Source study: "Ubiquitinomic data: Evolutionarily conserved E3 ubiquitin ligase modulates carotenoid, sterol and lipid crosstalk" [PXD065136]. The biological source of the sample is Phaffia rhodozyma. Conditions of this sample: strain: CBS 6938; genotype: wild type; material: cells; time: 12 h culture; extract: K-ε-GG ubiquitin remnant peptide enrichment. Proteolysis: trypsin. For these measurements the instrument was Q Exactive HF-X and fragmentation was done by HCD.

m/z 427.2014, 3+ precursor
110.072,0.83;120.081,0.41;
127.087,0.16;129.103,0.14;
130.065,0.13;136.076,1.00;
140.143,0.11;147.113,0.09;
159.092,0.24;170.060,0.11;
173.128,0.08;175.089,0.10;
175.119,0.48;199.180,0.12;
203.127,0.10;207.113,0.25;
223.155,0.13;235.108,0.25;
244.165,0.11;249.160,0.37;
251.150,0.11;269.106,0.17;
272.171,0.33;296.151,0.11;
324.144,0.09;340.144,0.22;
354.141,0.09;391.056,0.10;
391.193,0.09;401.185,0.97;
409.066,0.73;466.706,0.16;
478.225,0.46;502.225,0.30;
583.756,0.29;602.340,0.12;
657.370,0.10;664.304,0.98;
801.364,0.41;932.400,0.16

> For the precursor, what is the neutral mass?
Neutral mass: 1278.582 Da; formula: (m/z − 1.00728) × 3.

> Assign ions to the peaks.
{"imm(H)": 110.07, "imm(Y)": 136.08, "imm(W)": 159.09, "y1": 175.12, "internal YA-CO": 207.11, "internal YA": 235.11, "a2": 249.16, "internal MH": 269.11, "y5-NH3 2+": 324.14, "internal AMH": 340.14, "y3": 391.19, "y6 2+": 401.19, "y7 2+": 466.71, "y4": 478.23, "y8 2+": 502.23, "y9 2+": 583.76, "y5": 664.30, "y6": 801.36, "y7": 932.40}

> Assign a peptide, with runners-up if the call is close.
* IYAMHWSTDR [99%]

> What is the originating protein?
G-protein beta subunit (A0A0F7SIC4), residues 112 to 121.

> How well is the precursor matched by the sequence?
The calculated m/z comes out at 427.2011, for an error of +0.6 ppm.

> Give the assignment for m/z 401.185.
The ion observed at m/z 401.185 is y6 2+. It represents the last 6 residues (HWSTDR), charge 2+.

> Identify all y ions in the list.
y1, y3, y4, y5, y6, y7, y8 and y9.